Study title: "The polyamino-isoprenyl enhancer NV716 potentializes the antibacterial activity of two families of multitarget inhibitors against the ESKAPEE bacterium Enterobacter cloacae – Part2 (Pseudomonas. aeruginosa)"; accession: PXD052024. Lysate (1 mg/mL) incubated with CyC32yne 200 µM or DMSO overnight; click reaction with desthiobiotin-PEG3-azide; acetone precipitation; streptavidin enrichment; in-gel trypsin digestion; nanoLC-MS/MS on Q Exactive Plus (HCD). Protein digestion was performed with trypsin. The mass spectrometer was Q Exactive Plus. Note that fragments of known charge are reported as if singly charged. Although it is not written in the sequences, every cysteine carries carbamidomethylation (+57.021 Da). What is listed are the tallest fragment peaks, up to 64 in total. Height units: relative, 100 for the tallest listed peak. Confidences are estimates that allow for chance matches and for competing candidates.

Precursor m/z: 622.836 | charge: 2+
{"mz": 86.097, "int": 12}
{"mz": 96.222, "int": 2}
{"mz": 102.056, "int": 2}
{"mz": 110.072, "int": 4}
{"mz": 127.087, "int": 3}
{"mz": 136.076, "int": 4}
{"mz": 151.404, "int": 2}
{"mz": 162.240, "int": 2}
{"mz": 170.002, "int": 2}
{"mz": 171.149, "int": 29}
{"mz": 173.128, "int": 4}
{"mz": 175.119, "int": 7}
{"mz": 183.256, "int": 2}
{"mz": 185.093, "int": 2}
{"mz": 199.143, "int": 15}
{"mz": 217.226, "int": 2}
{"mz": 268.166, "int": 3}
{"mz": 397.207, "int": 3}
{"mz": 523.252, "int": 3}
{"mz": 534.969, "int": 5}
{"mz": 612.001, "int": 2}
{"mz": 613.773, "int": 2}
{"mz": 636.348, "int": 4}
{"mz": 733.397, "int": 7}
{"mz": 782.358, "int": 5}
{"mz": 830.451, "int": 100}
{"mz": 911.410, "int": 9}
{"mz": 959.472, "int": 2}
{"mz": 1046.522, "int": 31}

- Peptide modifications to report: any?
  Nope.

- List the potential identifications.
  VVSEPPLYANR
P(correct): 0.99

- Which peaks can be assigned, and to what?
  830.451 [y(7)+]; 1046.522 [y(9)+]; 171.149 [a(2)+]; 199.143 [b(2)+]; 86.097 [immonium L/I]; 175.119 [y(1)+]; 733.397 [y(6)+]; 136.076 [immonium Y]; 636.348 [y(5)+]; 268.166 [b(3)-H2O+]; 397.207 [b(4)-H2O+]; 102.056 [immonium E]

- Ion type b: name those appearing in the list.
  b2.

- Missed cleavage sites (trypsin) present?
  No site was missed.

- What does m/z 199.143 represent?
  The signal at m/z 199.143 corresponds to b(2)+, namely the first 2 residues (VV), charge 1+.